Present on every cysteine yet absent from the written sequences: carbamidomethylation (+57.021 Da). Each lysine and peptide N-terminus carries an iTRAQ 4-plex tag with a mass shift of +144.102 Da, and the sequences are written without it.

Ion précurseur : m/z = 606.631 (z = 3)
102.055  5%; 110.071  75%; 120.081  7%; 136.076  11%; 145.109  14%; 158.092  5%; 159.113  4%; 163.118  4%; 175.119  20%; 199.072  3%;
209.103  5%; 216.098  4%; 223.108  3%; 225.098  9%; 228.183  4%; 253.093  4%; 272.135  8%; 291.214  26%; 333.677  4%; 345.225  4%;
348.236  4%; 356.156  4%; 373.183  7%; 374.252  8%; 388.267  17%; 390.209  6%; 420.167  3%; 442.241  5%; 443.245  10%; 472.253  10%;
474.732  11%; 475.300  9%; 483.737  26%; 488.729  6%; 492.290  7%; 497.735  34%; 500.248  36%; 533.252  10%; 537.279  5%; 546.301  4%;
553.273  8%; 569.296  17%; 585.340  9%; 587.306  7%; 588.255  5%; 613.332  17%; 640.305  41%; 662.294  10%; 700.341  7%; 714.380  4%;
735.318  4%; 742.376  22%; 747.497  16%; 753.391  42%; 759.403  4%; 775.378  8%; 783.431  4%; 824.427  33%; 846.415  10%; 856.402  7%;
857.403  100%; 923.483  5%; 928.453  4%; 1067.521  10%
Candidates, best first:
  SISNNTEDIYFSQR (very likely, 90%)
Modified residues: only the fixed ones
Share of listed intensity explained: 12%
Bond coverage: 7 of 13
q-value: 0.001
Source protein: Hydrocephalus-inducing protein (Hydin, Q80W93)
Residues: 1611-1624
Measured neutral mass: 1816.871 Da
Order taken from the database: S1-I2, S3-N4, N5-E7, D8-I9, S12-Q13
Ion assignments:
102.055: immonium E
120.081: immonium F
136.076: immonium Y
145.109: cleaved tag
158.092: y1-17
175.119: y1
345.225: b2
373.183: y3-17
390.209: y3
537.279: y4
546.301: b4
700.341: y5
928.453: y7

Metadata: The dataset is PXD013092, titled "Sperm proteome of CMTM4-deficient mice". Organism: Mus musculus. The sample: material: sperm; itraq mix: Cmtm4 knockout and wild type. Digest: trypsin. The data come from Q Exactive.